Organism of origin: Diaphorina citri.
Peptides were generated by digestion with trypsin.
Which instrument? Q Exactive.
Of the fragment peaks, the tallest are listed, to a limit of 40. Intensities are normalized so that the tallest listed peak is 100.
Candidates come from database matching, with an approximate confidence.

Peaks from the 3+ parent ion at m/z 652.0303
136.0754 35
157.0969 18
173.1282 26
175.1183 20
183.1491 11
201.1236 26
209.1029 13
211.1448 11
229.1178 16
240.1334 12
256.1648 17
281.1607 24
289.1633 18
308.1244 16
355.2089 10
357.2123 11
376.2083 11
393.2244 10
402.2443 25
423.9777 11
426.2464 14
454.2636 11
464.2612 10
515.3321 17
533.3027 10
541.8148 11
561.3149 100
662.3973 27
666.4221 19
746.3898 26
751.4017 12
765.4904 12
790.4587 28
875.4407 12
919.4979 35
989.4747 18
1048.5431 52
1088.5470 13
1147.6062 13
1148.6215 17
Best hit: VTPLKDIVVNEGQPAAFR [confident]
Formula: C88H144N24O26
Precursor mass error: +0.4 ppm
Share of listed intensity explained: 51%
Backbone bonds with an ion: 9 of 17
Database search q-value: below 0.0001
Protein: Titin-like (LOC113465487, A0A3Q0IMF5)
Position in protein: 18-35
Neutral mass: 1953.069 Da
Order not fixed by the main ion series: V1-T2, P3-V8, G12-Q13, A16-F17
Peak assignments:
173.1282,a2
175.1183,y1
183.1491,internal-PL-CO
201.1236,b2
211.1448,internal-PL
229.1178,internal-DI
240.1334,internal-PAA
281.1607,y5^2
357.2123,internal-LKD
393.2244,y3
454.2636,internal-PLKD
464.2612,y4
561.3149,y5
666.4221,internal-PLKDIV
746.3898,y7
875.4407,y8
919.4979,y17-NH3^2
989.4747,y9
1088.5470,y10
Another precursor seems to contribute: GVVEEQFLLNR, charge 2, m/z 652.36; its peaks: b2 157.0969, b3 256.1648, y2 289.1633, y3 402.2443, y4 515.3321, y5 662.3973, y6 790.4587, y8 1048.5431, y9 1147.6062